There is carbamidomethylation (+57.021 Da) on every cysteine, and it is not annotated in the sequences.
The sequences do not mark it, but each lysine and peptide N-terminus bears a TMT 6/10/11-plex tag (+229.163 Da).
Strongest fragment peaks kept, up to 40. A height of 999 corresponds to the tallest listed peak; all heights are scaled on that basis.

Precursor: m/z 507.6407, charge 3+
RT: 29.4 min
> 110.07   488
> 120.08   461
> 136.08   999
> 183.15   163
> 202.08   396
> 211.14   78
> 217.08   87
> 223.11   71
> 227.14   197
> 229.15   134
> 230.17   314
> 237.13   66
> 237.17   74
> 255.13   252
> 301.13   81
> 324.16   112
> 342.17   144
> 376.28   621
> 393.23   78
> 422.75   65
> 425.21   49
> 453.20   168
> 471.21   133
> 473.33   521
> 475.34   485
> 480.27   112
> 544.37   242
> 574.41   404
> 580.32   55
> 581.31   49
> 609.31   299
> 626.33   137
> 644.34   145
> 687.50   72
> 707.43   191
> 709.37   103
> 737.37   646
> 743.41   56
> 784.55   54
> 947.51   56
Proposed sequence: YSEQPLVVK (confidence 99%)
Elemental formula: C65[13C]8H119N13[15N]2O19 | Monoisotopic mass: 1519.9016 Da | Backbone bonds with an ion: 8 of 8 | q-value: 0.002 | Measured neutral mass: 1519.900 Da
Fragment ions: 136.08 is immonium Y; 183.15 is int. PL-CO; 211.14 is int. PL; 217.08 is int. SE; 230.17 is whole tag; 376.28 is y1+; 393.23 is b1+; 475.34 is y2+; 480.27 is b2+; 574.41 is y3+; 581.31 is a3+; 609.31 is b3+; 687.50 is y4+; 709.37 is a4+; 737.37 is b4+; 784.55 is y5+; 947.51 is b6+

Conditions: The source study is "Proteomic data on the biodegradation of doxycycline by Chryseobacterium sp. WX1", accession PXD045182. organism=Chryseobacterium sp. P567. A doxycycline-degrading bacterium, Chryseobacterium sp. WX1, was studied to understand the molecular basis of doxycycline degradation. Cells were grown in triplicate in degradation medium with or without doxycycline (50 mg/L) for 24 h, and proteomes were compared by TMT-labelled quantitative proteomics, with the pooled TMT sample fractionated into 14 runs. Sample conditions: strain: WX1; material: cells; time: 24 h; medium: doxycycline degradation medium. Proteolytic enzyme: trypsin. The spectra come from Orbitrap Exploris 480, and fragmentation was by HCD.